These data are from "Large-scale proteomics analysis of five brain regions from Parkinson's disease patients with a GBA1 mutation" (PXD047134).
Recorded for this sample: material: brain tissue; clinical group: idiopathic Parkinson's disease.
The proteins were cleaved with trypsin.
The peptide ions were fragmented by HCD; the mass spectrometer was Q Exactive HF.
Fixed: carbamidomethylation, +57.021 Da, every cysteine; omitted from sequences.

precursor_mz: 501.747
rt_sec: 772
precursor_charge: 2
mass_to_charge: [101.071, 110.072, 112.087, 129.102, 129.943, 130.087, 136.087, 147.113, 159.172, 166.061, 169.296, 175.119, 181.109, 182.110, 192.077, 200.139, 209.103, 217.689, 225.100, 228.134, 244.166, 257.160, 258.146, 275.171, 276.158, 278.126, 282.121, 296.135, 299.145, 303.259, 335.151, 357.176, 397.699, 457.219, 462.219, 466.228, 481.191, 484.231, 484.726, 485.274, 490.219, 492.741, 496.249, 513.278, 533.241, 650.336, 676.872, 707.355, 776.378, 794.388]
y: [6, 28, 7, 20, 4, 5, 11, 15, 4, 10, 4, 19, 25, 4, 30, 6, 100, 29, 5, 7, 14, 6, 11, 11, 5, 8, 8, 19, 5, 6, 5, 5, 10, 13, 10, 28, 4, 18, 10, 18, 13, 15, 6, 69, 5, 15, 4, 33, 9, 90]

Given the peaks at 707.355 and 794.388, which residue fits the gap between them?
The spacing comes out at 87.033. That corresponds to serine (S), residue mass 87.032.

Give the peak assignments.
175.119 -> y1; 513.278 -> y5; 650.336 -> y6; 707.355 -> y7; 794.388 -> y8; 397.699 -> y8(2+); 466.228 -> y9(2+); 209.103 -> b2; 296.135 -> b3; 490.219 -> b5; 496.249 -> y5-NH3; 776.378 -> y8-H2O; 457.219 -> y9-H2O(2+); 278.126 -> b3-H2O; 181.109 -> a2; 462.219 -> a5; 492.741 -> precursor-H2O(2+); 225.100 -> int. HS; 282.121 -> int. HSG; 110.072 -> imm. H; 112.087 -> imm. R-NH3

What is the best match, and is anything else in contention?
1. AHSGHPGSPR (very strong)